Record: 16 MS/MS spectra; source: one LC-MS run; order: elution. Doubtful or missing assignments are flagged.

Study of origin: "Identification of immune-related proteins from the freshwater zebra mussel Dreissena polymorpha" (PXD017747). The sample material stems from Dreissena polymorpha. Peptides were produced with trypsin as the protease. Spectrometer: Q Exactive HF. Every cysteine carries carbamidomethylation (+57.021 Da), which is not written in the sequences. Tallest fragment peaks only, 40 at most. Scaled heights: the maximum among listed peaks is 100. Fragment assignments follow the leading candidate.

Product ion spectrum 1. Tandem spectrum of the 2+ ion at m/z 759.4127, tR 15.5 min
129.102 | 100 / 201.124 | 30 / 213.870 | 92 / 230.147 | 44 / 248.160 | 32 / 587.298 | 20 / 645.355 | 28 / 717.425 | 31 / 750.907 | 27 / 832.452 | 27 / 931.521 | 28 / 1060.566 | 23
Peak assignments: 129.10: y1-H2O | 230.15: y2-H2O | 248.16: y2 | 717.43: y7 | 201.12: a2 | 931.52: y9 | 645.36: y12++ | 832.45: y8 | 1060.57: y10 | 587.30: b5
Proposed peptide: EVTKEVDGQGKVTK (prob. 90%)
Order not shown by the fragments: E1-V2, T3-K4, G8-V12, T13-K14

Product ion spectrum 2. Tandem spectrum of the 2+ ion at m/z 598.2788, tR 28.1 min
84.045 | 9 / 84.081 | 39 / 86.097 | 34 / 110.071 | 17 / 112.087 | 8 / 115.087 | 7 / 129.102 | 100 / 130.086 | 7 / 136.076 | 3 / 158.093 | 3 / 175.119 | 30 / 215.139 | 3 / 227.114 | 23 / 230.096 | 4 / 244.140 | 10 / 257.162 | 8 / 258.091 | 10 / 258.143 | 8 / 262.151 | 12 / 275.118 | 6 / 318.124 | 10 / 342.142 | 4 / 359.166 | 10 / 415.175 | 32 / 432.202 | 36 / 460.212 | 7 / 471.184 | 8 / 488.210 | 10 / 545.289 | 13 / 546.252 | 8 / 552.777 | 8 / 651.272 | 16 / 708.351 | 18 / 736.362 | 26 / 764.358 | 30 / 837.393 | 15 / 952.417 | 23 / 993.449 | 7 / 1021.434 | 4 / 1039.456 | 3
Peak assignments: 432.20: y3 | 86.10: Imm-L/I | 415.18: y3-NH3 | 764.36: b6 | 175.12: y1 | 736.36: a6 | 227.11: b2-NH3 | 952.42: y7 | 708.35: y5 | 651.27: b5 | 837.39: y6 | 545.29: y4 | 488.21: b4 | 244.14: b2 | 359.17: b3 | 318.12: y2-NH3 | 258.09: int. PC | 84.05: Imm-E-H2O | 546.25: y8-NH3++ | 112.09: Imm-R-NH3 | 471.18: b4-NH3 | 993.45: a8 | 460.21: a4 | 342.14: b3-NH3 | 230.10: int. PC-CO | 1021.43: b8 | 158.09: y1-NH3 | 136.08: Imm-Y
Proposed peptide: SRDEYLPCR (prob. 99%)
Order not shown by the fragments: S1-R2, P7-C8

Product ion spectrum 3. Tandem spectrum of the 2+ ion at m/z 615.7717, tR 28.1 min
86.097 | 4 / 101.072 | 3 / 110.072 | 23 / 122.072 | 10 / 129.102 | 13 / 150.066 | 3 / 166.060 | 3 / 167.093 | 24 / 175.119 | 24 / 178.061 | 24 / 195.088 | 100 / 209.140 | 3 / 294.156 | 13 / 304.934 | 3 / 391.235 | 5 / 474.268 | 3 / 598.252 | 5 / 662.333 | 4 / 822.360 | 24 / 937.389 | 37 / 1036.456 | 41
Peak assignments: 195.09: b2 | 1036.46: y9 | 937.39: y8 | 175.12: y1 | 822.36: y7 | 167.09: a2 | 110.07: Imm-H | 294.16: b3 | 662.33: y6 | 86.10: Imm-L/I | 474.27: y4
Proposed peptide: GHVDCGMGLER (prob. 99%)
From protein: Alanine--tRNA ligase (DPMN_169393, A0A9D4DV47)
Order not shown by the fragments: G1-H2, G6-M7, G8-E10

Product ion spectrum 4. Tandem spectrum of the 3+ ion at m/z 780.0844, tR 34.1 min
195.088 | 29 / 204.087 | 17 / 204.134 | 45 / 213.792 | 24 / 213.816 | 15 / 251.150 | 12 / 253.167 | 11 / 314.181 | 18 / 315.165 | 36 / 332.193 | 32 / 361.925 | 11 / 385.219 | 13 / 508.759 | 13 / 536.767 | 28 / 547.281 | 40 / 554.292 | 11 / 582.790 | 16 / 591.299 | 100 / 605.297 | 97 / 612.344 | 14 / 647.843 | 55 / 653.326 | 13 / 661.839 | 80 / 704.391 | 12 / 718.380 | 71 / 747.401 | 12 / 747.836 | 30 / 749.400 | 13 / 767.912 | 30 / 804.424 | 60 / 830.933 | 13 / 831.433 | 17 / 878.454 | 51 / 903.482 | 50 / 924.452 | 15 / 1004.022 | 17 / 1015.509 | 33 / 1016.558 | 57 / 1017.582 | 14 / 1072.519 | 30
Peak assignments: 605.30: b10++ | 661.84: b11++ | 718.38: b12++ | 804.42: y8 | 1016.56: y10 | 878.45: b7 | 903.48: y9 | 204.13: y2 | 547.28: y5 | 315.17: y3-NH3 | 1015.51: b8 | 332.19: y3 | 1072.52: b9 | 767.91: b13++ | 195.09: int. HG | 536.77: b9++ | 314.18: y3-H2O | 1004.02: b18++ | 831.43: b15-NH3++ | 612.34: b5 | 653.33: b11-NH3++ | 830.93: b15-H2O++ | 749.40: b6 | 385.22: b3 | 251.15: int. HL | 747.40: y7 | 253.17: b2-NH3
Proposed peptide: LRDLNHEHGHLLVGSLSQQGK (prob. 99%)
Order not shown by the fragments: L1-D3, L4-N5, S15-L16, S17-Q18, G20-K21

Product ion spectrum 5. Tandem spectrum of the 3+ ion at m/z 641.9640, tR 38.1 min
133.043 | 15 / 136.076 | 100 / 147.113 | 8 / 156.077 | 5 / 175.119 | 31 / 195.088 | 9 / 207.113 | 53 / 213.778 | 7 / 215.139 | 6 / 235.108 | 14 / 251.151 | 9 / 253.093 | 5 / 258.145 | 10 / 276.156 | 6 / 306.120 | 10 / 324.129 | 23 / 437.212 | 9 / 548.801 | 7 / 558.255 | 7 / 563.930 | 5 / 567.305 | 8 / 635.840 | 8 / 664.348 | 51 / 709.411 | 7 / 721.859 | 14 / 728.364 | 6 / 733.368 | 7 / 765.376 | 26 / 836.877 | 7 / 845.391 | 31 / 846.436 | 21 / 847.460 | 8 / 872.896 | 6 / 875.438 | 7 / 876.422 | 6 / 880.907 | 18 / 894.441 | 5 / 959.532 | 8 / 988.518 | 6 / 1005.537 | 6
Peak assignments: 136.08: Imm-Y | 207.11: a2 | 664.35: y11++ | 845.39: y14++ | 175.12: y1 | 765.38: y13++ | 880.91: y15++ | 133.04: Imm-C(cam) | 721.86: y12++ | 235.11: b2 | 195.09: int. GH | 635.84: y10++ | 567.31: y9++ | 836.88: y14-NH3++ | 875.44: y7-NH3 | 728.36: y6-NH3 | 1005.54: y8 | 988.52: y8-NH3 | 563.93: y14+++
Proposed peptide: YACSDGHQLFGEEVRR (prob. 99%)
From protein: Sushi, von Willebrand factor type A, EGF and pentraxin domain-containing protein 1 (DPMN_082572, A0A9D3Y9H7)
Order not shown by the fragments: L9-R15

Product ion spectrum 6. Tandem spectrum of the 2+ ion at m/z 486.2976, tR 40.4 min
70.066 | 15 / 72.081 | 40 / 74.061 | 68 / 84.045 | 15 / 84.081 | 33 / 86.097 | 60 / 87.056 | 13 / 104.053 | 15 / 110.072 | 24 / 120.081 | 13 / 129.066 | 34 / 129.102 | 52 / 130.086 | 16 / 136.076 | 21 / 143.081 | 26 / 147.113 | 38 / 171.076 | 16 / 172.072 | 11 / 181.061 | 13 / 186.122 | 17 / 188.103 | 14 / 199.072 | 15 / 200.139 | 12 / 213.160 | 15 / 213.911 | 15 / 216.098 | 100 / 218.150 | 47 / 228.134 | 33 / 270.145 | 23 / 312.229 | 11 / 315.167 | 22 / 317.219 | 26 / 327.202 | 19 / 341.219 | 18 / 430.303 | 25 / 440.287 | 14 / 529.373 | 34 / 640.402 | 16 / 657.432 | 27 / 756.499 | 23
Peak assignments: 216.10: b2 | 74.06: a1 | 86.10: Imm-L/I | 129.10: y1-H2O | 218.15: y2 | 72.08: Imm-V | 147.11: y1 | 529.37: y5 | 228.13: int. VQ | 84.08: Imm-K-NH3 | 657.43: y6 | 317.22: y3 | 430.30: y4 | 756.50: y7 | 315.17: b3 | 327.20: int. VQV | 341.22: int. QVL | 130.09: y1-NH3 | 640.40: y6-NH3 | 199.07: b2-NH3 | 213.16: int. VL | 84.05: Imm-Q-NH3 | 440.29: int. VQVL | 188.10: a2 | 87.06: Imm-N | 200.14: y2-H2O | 312.23: int. VLV
Proposed peptide: TNVQVLVAK (prob. 99%)
Order not shown by the fragments: T1-N2

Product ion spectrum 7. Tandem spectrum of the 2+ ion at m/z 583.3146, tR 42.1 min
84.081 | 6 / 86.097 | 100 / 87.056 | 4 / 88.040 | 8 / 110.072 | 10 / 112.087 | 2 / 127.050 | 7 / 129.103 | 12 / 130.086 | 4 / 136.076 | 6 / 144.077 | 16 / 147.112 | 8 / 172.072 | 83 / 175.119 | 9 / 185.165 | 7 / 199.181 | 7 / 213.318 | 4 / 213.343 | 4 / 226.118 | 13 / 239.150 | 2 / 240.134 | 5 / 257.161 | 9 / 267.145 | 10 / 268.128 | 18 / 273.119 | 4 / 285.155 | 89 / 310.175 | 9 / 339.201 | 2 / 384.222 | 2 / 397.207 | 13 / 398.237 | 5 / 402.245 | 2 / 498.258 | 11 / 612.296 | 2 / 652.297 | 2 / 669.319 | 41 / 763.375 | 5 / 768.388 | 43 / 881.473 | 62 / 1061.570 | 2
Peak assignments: 86.10: Imm-L/I | 285.16: b3 | 172.07: b2 | 881.47: y8 | 768.39: y7 | 669.32: y6 | 268.13: b3-NH3 | 144.08: a2 | 397.21: y3 | 129.10: y1-H2O | 498.26: y4 | 267.15: b3-H2O | 257.16: a3 | 310.18: y2 | 147.11: y1 | 84.08: Imm-K-NH3 | 136.08: Imm-Y | 398.24: b4 | 273.12: int. GNT | 87.06: a1 | 130.09: y1-NH3 | 384.22: int. IVGN | 652.30: y6-NH3 | 612.30: y5
Proposed peptide: NGIIVGNTSYK (prob. 99%)
From protein: Sushi domain-containing protein (DPMN_152131, A0A9D4J3L5)
Order not shown by the fragments: N1-G2

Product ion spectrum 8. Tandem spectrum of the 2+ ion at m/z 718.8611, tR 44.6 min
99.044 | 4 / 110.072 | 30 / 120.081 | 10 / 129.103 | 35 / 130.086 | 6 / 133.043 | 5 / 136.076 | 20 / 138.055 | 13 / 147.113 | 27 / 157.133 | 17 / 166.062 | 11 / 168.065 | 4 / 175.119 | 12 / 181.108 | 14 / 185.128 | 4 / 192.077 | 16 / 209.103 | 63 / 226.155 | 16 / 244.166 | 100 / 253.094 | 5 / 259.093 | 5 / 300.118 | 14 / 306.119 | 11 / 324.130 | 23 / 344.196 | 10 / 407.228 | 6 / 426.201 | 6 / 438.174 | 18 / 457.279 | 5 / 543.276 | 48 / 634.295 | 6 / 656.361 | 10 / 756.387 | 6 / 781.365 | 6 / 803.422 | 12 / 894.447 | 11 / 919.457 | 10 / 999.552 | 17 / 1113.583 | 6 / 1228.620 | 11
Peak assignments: 244.17: y2 | 209.10: b2 | 543.28: y5 | 129.10: y1-H2O | 110.07: Imm-H | 147.11: y1 | 324.13: b3 | 438.17: b4 | 999.55: y9 | 226.16: y2-H2O | 300.12: int. PSD | 181.11: a2 | 803.42: y7 | 306.12: b3-H2O | 894.45: b8 | 1228.62: y11 | 344.20: int. PVF | 656.36: y6 | 120.08: Imm-F | 781.37: b7 | 634.30: b6 | 426.20: int. DNPV | 1113.58: y10 | 130.09: y1-NH3 | 457.28: int. PVFL | 253.09: int. HD
Proposed peptide: AHDNPVFLPSDPK (prob. 99%)
Order not shown by the fragments: A1-H2, P5-V6, P9-D11

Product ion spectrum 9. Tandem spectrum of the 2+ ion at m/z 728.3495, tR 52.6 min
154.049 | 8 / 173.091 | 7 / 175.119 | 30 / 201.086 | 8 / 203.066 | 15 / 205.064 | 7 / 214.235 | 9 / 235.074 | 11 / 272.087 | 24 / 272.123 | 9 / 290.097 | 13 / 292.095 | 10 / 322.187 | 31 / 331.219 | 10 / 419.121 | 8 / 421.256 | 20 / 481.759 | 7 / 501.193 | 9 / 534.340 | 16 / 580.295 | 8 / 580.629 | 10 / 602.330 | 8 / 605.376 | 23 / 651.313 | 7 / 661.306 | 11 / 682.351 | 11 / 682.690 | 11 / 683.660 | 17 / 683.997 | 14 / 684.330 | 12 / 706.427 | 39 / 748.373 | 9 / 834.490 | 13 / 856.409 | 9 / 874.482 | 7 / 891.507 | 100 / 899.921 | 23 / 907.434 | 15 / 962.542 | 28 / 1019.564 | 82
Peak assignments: 891.51: y8 | 1019.56: y10 | 706.43: y6 | 322.19: y2 | 175.12: y1 | 962.54: y9 | 272.09: b3-H2O | 605.38: y5 | 421.26: y3 | 534.34: y4 | 203.07: b2 | 834.49: y7 | 290.10: b3 | 235.07: int. SM[+15.9949] | 292.10: int. SM[+15.9949]G | 501.19: b6-CH4SO | 419.12: b4-H2O | 205.06: int. M[+15.9949]G | 173.09: int. TA | 874.48: y8-NH3
Proposed peptide: SDSM[+15.9949]GAGQTALVFR (prob. 99%)
From protein: Reelin (DPMN_131701, A0A9D4FR46)
Order not shown by the fragments: S1-D2

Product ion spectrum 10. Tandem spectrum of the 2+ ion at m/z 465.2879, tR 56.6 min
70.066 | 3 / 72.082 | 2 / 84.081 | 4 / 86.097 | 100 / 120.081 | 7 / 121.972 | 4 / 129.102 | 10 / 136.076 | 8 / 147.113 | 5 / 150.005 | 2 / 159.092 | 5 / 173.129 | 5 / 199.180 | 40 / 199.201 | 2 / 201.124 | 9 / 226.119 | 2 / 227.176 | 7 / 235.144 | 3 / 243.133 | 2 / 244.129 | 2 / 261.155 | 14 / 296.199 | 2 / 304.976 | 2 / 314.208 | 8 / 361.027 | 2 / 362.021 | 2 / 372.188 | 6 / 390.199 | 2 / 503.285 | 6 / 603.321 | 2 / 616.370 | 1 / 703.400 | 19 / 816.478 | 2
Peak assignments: 86.10: Imm-L/I | 199.18: a2 | 703.40: y6 | 261.16: y2 | 129.10: y1-H2O | 201.12: int. IS | 314.21: b3 | 227.18: b2 | 503.29: y4 | 372.19: y3-H2O | 173.13: int. IS-CO | 147.11: y1 | 84.08: Imm-K-NH3 | 244.13: y2-NH3 | 390.20: y3 | 243.13: int. LE | 296.20: b3-H2O | 816.48: y7 | 616.37: y5
Proposed peptide: IISLLENK (prob. 99%)
Order not shown by the fragments: none

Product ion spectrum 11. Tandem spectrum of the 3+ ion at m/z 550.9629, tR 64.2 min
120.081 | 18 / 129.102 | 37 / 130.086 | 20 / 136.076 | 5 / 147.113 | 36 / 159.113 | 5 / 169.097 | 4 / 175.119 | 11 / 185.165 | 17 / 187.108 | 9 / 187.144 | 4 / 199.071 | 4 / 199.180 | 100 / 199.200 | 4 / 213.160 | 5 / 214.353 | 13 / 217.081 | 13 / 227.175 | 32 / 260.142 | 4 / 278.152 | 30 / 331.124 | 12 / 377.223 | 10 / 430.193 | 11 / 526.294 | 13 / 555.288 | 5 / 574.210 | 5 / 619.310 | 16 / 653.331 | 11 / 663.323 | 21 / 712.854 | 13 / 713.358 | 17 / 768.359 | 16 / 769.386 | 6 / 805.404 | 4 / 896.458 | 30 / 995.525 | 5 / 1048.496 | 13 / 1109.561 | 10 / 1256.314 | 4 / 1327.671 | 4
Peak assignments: 199.18: a2 | 129.10: y1-H2O | 147.11: y1 | 227.18: b2 | 896.46: y7 | 278.15: y2 | 663.32: y11++ | 130.09: y1-NH3 | 120.08: Imm-F | 185.17: int. LV-CO | 713.36: y12++ iso1 | 768.36: y6 | 712.85: y12++ | 217.08: int. SE | 331.12: int. SEN | 653.33: y5 | 430.19: int. VSEN | 377.22: y3 | 1109.56: y9 | 187.11: int. VS | 769.39: y13++ | 213.16: int. LV | 555.29: y9++ | 159.11: int. VS-CO | 995.53: y8 | 169.10: int. VS-H2O | 260.14: y2-H2O | 199.07: int. SE-H2O
Proposed peptide: LLVSENVKDFEVMK (prob. 99%)
From protein: C1q domain-containing protein (DPMN_133618, A0A9D4FY88)
Order not shown by the fragments: S4-E5, F10-E11

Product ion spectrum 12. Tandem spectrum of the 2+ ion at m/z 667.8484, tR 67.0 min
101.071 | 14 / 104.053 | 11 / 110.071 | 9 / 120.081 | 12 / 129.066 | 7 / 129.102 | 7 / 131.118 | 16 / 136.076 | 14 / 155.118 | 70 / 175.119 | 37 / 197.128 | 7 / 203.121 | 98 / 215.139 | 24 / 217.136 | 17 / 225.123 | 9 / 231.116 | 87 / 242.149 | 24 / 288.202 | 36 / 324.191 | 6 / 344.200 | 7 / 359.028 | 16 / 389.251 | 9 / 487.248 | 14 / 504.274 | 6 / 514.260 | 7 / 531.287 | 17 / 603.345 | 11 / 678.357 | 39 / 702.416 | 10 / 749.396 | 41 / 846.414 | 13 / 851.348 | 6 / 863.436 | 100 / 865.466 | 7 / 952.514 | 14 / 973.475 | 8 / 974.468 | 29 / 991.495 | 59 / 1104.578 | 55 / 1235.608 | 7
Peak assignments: 863.44: y7 | 203.12: a2 | 231.12: b2 | 991.50: y8 | 1104.58: y9 | 749.40: y6 | 678.36: y5 | 175.12: y1 | 288.20: y2 | 974.47: y8-NH3 | 242.15: int. LQ | 531.29: y4 | 101.07: Imm-Q | 487.25: y8-H2O++ | 846.41: y7-NH3 | 120.08: Imm-F | 104.05: Imm-M | 973.48: y8-H2O | 514.26: y4-NH3 | 1235.61: y10 | 344.20: b3
Proposed peptide: VMLQNAFNEIR (prob. 99%)
From protein: Fibrinogen C-terminal domain-containing protein (DPMN_145830, A0A9D4IXW7)
Order not shown by the fragments: N8-E9

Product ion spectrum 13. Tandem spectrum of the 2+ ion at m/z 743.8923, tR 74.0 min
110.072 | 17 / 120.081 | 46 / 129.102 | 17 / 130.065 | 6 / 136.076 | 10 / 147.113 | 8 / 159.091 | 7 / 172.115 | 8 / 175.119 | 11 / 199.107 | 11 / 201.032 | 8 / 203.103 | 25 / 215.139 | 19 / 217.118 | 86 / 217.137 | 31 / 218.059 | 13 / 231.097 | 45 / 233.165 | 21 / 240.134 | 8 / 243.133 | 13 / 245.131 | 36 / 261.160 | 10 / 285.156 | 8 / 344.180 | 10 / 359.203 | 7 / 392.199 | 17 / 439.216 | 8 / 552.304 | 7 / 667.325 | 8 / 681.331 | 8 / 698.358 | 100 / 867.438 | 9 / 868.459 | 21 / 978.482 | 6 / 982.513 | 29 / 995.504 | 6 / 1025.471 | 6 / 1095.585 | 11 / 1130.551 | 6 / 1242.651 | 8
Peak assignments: 698.36: y7 | 120.08: Imm-F | 245.13: b2 | 217.14: a2 | 982.51: y10 | 233.17: int. IF-CO | 868.46: y9 | 392.20: b3 | 1095.59: y11 | 175.12: y1 | 261.16: int. IF | 681.33: y7-NH3 | 1242.65: y12 | 285.16: int. ING | 359.20: y3
Proposed peptide: MIFINGIPGANPSR (prob. 99%)
From protein: Galectin (DPMN_130741, A0A9D4H550)
Order not shown by the fragments: M1-I2, G6-I7, P8-N11, P12-S13
Another precursor seems to contribute: TELFQTVDLYEK (2+), giving 147.11: y1 | 231.10: b2 | 344.18: b3 | 439.22: y3 | 552.30: y4 | 667.33: y5 | 995.50: y8

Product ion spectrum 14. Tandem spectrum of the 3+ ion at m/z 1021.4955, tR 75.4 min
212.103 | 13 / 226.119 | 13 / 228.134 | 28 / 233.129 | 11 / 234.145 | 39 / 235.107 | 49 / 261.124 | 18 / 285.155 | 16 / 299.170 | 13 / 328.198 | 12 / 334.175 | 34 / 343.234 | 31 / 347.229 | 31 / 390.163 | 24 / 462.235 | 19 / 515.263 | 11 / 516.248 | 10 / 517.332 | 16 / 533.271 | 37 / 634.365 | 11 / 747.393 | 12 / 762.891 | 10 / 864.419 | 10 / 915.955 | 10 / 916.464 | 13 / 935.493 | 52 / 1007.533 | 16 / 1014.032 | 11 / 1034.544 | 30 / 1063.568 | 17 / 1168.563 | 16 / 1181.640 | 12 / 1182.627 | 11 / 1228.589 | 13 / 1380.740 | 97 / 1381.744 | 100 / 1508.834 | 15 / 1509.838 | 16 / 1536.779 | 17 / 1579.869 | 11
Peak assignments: 935.49: y9 | 343.23: y3 | 1536.78: y14 | 1168.56: b9 | 226.12: b2-NH3
Proposed peptide: KNPYEIEFFPNM[+15.9949]PDNFKPGFGAYPVK (prob. 60%); anything else (prob. 40%)
Another precursor seems to contribute: SFVQAKPYIFIDDAVISK (2+), giving 234.15: y2 | 235.11: b2 | 334.18: b3 | 347.23: y3 | 462.24: b4 | 517.33: y5 | 533.27: b5 | 1007.53: y9 | 1380.74: y12 | 1508.83: y13 | 1579.87: y14

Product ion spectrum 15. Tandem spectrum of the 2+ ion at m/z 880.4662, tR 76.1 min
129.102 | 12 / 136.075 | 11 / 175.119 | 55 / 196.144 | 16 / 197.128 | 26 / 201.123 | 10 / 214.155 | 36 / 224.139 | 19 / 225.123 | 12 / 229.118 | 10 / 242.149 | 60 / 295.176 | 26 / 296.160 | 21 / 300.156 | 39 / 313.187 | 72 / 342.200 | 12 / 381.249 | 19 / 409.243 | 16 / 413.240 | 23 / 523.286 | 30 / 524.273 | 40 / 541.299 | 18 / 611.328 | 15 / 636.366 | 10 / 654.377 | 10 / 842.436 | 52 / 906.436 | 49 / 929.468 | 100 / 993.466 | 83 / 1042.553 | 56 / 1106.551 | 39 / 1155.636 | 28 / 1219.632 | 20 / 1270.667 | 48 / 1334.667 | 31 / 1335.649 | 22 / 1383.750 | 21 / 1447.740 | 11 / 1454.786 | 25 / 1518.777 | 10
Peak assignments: 929.47: y9-CH4SO | 993.47: y9 | 313.19: b3 | 242.15: b2 | 1042.55: y10-CH4SO | 175.12: y1 | 842.44: y8-CH4SO | 906.44: y8 | 1270.67: b12 | 524.27: b5-NH3 | 300.16: int. AID | 1106.55: y10 | 214.16: a2 | 1334.67: y12 | 523.29: b5-H2O | 1155.64: y11-CH4SO | 295.18: b3-H2O | 1454.79: y14-CH4SO | 413.24: int. LAID | 296.16: b3-NH3 | 1383.75: y13-CH4SO | 1219.63: y11 | 224.14: b2-H2O | 541.30: b5 | 409.24: b4-NH3 | 225.12: b2-NH3 | 342.20: int. IDL | 1447.74: y13 | 654.38: b6 | 636.37: b6-H2O | 229.12: int. ID | 1518.78: y14 | 201.12: int. IS
Proposed peptide: QLAIDLISPTAM[+15.9949]TVDR (prob. 99%)
From protein: Macroglobulin domain-containing protein (DPMN_128610, A0A9D4JVX0)
Order not shown by the fragments: Q1-L2, P9-M12, T13-D15

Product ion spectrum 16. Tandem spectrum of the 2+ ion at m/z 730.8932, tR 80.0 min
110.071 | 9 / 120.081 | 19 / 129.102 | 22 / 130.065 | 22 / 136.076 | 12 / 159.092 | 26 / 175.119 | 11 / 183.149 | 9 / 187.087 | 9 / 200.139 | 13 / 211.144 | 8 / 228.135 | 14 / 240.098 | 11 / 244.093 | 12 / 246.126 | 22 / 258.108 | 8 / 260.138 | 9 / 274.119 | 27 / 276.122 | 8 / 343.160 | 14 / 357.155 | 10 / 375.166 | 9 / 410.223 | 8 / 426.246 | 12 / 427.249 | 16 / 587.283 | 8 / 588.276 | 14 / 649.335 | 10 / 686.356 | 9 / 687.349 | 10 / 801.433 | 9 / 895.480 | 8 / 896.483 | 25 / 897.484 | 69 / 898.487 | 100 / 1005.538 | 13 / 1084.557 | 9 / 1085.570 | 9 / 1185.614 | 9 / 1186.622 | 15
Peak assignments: 129.10: y1-H2O | 343.16: b3 | 1005.54: y10 | 244.09: b2 | 649.34: y6
Proposed peptide: QDVLGSVLGSMQVK (prob. 90%)
From protein: Sema domain-containing protein (DPMN_017319, A0A9D4S779)
Order not shown by the fragments: Q1-D2, G5-L8, G9-K14